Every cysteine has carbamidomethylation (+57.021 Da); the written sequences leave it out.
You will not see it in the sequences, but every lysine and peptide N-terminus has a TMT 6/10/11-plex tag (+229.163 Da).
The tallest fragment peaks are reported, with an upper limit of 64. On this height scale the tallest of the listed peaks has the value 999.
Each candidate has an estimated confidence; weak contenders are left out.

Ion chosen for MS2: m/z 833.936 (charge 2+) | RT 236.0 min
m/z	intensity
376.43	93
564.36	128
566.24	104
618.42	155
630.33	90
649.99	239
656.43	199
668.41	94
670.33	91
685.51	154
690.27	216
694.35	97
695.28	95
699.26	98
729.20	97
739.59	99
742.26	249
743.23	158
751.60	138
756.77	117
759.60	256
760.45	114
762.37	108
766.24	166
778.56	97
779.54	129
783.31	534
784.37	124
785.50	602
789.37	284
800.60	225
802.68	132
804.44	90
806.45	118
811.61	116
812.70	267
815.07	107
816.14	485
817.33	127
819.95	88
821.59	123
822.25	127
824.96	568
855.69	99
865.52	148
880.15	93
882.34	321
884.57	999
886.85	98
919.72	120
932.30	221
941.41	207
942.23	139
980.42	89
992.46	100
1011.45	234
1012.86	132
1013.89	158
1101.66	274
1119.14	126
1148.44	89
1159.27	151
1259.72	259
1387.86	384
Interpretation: LSLLEVGCGTGANF
Confidence in the match: 99%
Modifications: only the fixed ones; Chemical formula: C70[13C]4H120N17[15N]O23S; Bonds covered: 6 of 13; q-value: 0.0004; From protein: Thiol methyltransferase 1A (Tmt1a, Q3KRE2); Protein positions: 72-85; Protein's organism: Rattus norvegicus; Measured neutral mass: 1665.857 Da; Residues the ladder does not order: L1-L4, G7-C8, G9-T10, G11-A12, N13-F14
Peak labels: 566.24 [y6+], 656.43 [b4+], 766.24 [y8-NH3+], 783.31 [y8+], 784.37 [y8+ 13C], 785.50 [b5+], 824.96 [p-H2O++], 882.34 [y9+], 884.57 [b6+], 1011.45 [y10+], 1101.66 [b8+], 1259.72 [b10+], 1387.86 [b12+]

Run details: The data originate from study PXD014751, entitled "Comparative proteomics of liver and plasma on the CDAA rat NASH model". Taxonomy: Rattus norvegicus. Cleavage enzyme: trypsin. Which instrument and fragmentation? Orbitrap Fusion Lumos and CID. Fragment masses are of low resolution, good to about 0.5 m/z.